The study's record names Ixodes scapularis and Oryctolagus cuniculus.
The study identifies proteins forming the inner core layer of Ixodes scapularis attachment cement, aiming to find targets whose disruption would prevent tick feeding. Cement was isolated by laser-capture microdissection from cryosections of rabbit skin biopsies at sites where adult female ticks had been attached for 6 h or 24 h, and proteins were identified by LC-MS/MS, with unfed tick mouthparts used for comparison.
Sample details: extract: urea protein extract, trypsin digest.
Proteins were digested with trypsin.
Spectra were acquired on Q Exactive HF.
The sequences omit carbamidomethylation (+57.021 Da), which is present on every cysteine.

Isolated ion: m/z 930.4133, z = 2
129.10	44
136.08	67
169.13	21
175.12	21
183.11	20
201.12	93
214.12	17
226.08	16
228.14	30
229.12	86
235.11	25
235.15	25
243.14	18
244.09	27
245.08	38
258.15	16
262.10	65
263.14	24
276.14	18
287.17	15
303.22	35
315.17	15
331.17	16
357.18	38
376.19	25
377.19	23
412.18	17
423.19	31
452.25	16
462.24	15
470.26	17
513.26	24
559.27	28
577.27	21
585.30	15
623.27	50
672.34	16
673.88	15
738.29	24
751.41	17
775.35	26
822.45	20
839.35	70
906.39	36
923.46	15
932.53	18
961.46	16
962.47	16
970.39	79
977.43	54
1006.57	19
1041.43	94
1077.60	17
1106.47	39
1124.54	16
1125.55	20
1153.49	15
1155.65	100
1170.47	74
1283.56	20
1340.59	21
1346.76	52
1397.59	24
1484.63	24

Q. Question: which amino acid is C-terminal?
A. It is lysine (K).

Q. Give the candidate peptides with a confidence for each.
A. DLFSGGLEAMTDAEM(ox)EK
Estimated probability: 0.99
Runners-up: none in contention

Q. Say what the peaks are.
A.
m/z 423.19: y3
m/z 623.27: y5
m/z 738.29: y6
m/z 839.35: y7
m/z 970.39: y8
m/z 1041.43: y9
m/z 1170.47: y10
m/z 1283.56: y11
m/z 1340.59: y12
m/z 1397.59: y13
m/z 1484.63: y14
m/z 229.12: b2
m/z 376.19: b3
m/z 577.27: b6
m/z 129.10: y1-H2O
m/z 258.15: y2-H2O
m/z 775.35: y7-CH4SO
m/z 906.39: y8-CH4SO
m/z 977.43: y9-CH4SO
m/z 1106.47: y10-CH4SO
m/z 672.34: b7-H2O
m/z 201.12: a2
m/z 228.14: internal GGL
m/z 315.17: internal SGGL
m/z 357.18: internal GGLE

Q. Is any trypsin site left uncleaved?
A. None.

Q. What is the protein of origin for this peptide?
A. Putative troponin t skeletal muscle (A0A4D5RHZ7, Ixodes scapularis), residues 267 to 283; number of other genes with the same peptide: 1.

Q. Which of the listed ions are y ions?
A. y3, y5, y6, y7, y8, y9, y10, y11, y12, y13 and y14.

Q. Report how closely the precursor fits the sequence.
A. The mass error is +8.4 ppm, as the calculated m/z is 930.4055.